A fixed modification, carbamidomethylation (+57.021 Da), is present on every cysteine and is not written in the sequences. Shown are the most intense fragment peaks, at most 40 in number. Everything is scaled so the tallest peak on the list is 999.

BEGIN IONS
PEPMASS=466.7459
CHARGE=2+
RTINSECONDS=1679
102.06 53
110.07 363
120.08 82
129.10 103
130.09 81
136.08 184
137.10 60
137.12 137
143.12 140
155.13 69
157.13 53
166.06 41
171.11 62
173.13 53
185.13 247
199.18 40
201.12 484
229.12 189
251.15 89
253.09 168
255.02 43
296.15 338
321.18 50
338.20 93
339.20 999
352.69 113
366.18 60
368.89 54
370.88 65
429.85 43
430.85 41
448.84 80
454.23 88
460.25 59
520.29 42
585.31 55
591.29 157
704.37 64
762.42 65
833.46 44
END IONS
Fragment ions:
- 185.13: y1 +R[+10.0083]
- 339.20: y3 +PG
- 454.23: y4 +D
- 591.29: y5 +H
- 296.15: y5++
- 704.37: y6 +I
- 352.69: y6++
- 229.12: b2 +DI
- 201.12: a2
- 251.15: internal IH
- 253.09: internal HD
- 366.18: internal IHD
- 110.07: imm H
Top hit: DIIHDPGR[+10.0083]
Probability: 99%
PTMs: a heavy SILAC label on R8
Molecular formula: C33[13C]6H63N9[15N]4O13
Theoretical neutral mass: 931.4751 Da
Share of listed intensity explained: 64%
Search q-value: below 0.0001
Observed mass: 931.477 Da
Stretches of unproven order: D1-I2, P6-G7

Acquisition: Conditions of this sample: organism: Homo sapiens; hepatitis C virus; strain: Huh7.5; material: cell lysate streptavidin pull-down; extract: biotinylated proteins, streptavidin enrichment, in-gel trypsin digest. Enzyme used for proteolysis: trypsin. Instrument = Q Exactive; fragmentation = HCD.